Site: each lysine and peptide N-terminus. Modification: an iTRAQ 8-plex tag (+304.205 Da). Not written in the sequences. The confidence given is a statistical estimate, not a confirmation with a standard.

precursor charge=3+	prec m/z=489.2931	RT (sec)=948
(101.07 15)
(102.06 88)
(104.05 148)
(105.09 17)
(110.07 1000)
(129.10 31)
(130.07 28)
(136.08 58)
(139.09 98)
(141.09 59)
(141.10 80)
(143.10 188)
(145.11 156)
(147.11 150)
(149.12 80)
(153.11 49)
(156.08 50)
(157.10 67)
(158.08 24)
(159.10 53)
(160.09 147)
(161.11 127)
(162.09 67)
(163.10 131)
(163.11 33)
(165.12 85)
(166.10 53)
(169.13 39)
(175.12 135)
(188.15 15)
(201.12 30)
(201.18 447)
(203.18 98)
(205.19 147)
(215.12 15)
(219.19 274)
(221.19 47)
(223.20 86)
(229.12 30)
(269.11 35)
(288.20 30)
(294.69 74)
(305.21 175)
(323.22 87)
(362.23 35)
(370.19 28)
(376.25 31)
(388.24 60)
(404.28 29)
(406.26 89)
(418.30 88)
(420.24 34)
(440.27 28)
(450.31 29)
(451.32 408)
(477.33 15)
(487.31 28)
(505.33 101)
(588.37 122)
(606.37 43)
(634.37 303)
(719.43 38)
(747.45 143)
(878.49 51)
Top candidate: TVELMHK
P(correct): 99%
Chemical formula: C51[13C]14H112N16[15N]2O17S; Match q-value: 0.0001; Measured neutral mass: 1464.857 Da; Order taken from the database: none
Peaks accounted for:
102.06	immonium E
104.05	immonium M
110.07	immonium H
294.69	y2++
305.21	intact tag
406.26	b1
451.32	y1
477.33	a2
487.31	b2-H2O
505.33	b2
588.37	y2
606.37	a3
634.37	b3
747.45	b4
878.49	b5

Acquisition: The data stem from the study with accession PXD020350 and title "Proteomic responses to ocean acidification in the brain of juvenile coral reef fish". Sampled organism(s): Acanthochromis polyacanthus. Sample details: material: whole brain; time: juvenile, 5 weeks old; extract: protein, tryptic peptides, SCX fractionated; mixed channels: control and elevated CO2 (short-term, long-term, inter-generational) for sensitive and tolerant parental phenotypes. Proteolysis: trypsin. Mass spectrometer used: Q Exactive HF.